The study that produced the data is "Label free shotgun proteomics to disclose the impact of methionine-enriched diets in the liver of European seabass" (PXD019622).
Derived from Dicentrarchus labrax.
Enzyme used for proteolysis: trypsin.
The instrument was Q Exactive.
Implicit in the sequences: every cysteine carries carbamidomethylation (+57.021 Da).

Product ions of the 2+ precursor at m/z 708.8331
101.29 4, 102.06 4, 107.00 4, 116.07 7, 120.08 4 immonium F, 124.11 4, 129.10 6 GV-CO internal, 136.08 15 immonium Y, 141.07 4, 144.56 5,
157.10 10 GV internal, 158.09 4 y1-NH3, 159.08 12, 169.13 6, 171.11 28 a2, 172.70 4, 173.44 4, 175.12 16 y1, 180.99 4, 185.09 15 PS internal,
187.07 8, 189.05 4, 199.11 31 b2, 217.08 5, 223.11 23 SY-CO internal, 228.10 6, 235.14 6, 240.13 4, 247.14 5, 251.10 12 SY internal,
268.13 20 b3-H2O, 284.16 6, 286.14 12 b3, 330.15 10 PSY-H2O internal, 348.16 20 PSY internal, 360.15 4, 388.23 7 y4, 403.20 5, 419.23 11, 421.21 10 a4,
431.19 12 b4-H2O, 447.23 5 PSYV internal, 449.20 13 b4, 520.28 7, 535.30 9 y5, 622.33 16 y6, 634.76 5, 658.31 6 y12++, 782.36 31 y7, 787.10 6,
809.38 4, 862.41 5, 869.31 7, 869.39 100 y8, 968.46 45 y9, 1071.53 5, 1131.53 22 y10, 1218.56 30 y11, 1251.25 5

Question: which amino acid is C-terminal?
Arginine (R).

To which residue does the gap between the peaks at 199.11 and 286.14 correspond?
gap=87.03; residue=serine (S); residue mass=87.03

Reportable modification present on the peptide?
None to report.

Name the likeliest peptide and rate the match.
TPSYVSCSFGGVR 0.99

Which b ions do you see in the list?
b2, b3 and b4.

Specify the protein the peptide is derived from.
'Keratin, type II cytoskeletal 8' (KRT8, E6ZFH1), residues 471 to 483 (other genes whose proteins hold it: 1).

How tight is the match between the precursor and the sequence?
Theoretical m/z = 708.8325, thus error = +0.9 ppm.